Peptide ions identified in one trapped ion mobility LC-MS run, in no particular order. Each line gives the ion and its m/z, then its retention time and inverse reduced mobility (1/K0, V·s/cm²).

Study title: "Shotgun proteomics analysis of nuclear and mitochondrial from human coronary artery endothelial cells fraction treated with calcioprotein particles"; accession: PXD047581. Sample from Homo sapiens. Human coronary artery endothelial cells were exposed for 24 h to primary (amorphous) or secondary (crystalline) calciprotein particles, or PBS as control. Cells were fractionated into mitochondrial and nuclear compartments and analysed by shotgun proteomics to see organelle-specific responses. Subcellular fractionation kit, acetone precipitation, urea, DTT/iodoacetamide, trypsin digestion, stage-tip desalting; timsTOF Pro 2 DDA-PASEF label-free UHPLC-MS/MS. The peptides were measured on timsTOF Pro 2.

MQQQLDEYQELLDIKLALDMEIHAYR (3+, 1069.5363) RT 50.5 min; 1/K0 = 1.231
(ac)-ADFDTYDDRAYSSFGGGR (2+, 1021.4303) RT 33.0 min; 1/K0 = 1.170
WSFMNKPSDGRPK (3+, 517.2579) RT 14.1 min; 1/K0 = 0.791
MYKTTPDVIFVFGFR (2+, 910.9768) RT 45.8 min; 1/K0 = 1.132
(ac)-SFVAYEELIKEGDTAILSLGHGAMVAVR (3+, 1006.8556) RT 53.6 min; 1/K0 = 1.215
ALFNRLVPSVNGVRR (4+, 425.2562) RT 17.2 min; 1/K0 = 0.778
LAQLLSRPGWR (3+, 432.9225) RT 22.9 min; 1/K0 = 0.749
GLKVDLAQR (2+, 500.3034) RT 13.6 min; 1/K0 = 0.865
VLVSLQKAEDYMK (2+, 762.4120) RT 29.0 min; 1/K0 = 1.090
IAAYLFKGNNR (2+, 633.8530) RT 16.5 min; 1/K0 = 0.973
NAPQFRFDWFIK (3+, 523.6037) RT 43.5 min; 1/K0 = 0.775
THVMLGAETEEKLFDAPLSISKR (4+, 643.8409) RT 34.8 min; 1/K0 = 0.924
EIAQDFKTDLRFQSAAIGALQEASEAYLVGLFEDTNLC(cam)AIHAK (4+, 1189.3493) RT 53.3 min; 1/K0 = 1.226
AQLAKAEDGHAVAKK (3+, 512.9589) RT 7.0 min; 1/K0 = 0.828
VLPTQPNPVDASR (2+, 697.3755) RT 18.0 min; 1/K0 = 0.981
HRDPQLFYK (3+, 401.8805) RT 10.4 min; 1/K0 = 0.737
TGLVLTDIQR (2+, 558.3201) RT 26.5 min; 1/K0 = 0.889
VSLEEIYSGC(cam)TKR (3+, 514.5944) RT 22.5 min; 1/K0 = 0.806
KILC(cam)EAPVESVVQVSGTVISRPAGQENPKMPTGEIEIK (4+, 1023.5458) RT 39.8 min; 1/K0 = 1.153
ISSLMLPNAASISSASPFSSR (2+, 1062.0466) RT 44.2 min; 1/K0 = 1.260
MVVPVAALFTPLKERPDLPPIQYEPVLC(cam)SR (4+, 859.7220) RT 50.7 min; 1/K0 = 1.025
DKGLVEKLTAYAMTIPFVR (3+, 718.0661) RT 50.3 min; 1/K0 = 0.924
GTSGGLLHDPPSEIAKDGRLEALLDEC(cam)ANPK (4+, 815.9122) RT 36.3 min; 1/K0 = 1.015
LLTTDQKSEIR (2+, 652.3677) RT 10.9 min; 1/K0 = 0.986
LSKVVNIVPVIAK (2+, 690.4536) RT 29.7 min; 1/K0 = 1.051
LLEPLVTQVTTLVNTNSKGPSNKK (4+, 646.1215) RT 40.1 min; 1/K0 = 0.906
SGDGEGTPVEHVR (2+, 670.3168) RT 8.3 min; 1/K0 = 0.956
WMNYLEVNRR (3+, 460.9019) RT 23.3 min; 1/K0 = 0.791
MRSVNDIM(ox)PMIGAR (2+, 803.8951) RT 30.9 min; 1/K0 = 1.056
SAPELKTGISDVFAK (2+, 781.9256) RT 27.8 min; 1/K0 = 1.062
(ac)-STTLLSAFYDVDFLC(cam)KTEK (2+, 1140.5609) RT 52.5 min; 1/K0 = 1.378
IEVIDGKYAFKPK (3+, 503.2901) RT 19.9 min; 1/K0 = 0.811